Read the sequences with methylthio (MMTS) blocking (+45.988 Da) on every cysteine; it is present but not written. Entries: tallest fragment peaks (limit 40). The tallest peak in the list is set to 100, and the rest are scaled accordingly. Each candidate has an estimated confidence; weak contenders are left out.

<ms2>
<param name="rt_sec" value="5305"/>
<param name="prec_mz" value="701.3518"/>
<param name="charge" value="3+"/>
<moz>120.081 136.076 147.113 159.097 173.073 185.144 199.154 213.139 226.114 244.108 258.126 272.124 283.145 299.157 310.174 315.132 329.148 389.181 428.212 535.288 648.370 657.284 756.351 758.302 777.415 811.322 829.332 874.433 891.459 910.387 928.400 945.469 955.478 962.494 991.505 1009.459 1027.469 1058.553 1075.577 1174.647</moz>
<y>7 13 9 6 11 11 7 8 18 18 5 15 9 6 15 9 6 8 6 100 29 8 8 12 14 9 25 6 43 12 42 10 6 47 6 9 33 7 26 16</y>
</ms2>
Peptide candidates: {"DGVGDGQQ(deam)AVVLANELPQYK": "60%", "DGVGDGQ(deam)QAVVLANELPQYK": "35%"}
Localization is not certain.
Marked peaks (best match): 136.08 imm Y | 147.11 y1 | 272.12 b3 | 310.17 y2 | 315.13 int GQQ(deam) | 329.15 b4 | 389.18 int PQY | 428.21 int QQ(deam)AV | 535.29 y4 | 648.37 y5 | 758.30 b8 | 777.42 y6 | 811.32 b9-H2O | 829.33 b9 | 874.43 y7-NH3 | 891.46 y7 | 910.39 b10-H2O | 928.40 b10 | 945.47 y8-NH3 | 962.49 y8 | 1009.46 b11-H2O | 1027.47 b11 | 1058.55 y9-NH3 | 1075.58 y9 | 1174.65 y10

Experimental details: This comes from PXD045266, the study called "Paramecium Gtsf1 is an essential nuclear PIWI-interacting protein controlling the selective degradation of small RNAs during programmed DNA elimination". The sample was obtained from Paramecium triaurelia. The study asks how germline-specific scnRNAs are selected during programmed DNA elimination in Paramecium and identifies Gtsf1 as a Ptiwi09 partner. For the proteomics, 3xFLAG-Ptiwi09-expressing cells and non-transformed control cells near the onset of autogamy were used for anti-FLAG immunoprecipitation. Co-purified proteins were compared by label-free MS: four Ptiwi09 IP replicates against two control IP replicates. Conditions of this sample: strain: 51; material: whole cells; time: about 1.5 h before onset of autogamy; extract: anti-FLAG immunoprecipitation. Proteins were digested with trypsin. Instrument used: LTQ Orbitrap Elite.